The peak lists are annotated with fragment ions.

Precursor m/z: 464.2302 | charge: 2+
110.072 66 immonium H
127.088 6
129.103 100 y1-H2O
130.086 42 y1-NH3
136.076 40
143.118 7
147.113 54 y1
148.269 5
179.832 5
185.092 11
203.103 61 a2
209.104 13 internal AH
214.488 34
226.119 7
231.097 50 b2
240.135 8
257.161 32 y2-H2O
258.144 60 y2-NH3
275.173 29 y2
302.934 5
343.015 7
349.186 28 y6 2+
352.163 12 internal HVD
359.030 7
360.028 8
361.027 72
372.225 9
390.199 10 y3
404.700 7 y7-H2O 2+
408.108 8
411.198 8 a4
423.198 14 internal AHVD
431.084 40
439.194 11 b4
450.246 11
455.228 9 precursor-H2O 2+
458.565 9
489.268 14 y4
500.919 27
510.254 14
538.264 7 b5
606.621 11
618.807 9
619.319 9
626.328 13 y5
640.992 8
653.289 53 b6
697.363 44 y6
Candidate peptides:
- TEAHVDQK (0.99)
PTMs: none
Calculated mass: 926.4458 Da
Precursor mass error: +0.1 ppm
Backbone bonds with an ion: 6 of 7
Source protein: Glutamine amidotransferase-like class 1 domain-containing protein 3, mitochondrial (Gatd3, Q9D172)
Location: 224-231
Observed mass: 926.446 Da
Specificity: one end was not made by the enzyme
Order not fixed by the main ion series: T1-E2

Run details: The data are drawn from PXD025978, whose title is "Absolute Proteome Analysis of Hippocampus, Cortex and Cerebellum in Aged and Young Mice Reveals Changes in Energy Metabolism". The sample was prepared from Mus musculus. Experimental condition: strain: C57BL/10J; extract: SDS lysate, MED FASP LysC and trypsin digest. Proteins were subjected to digestion with trypsin. Setup: Q Exactive HF, HCD.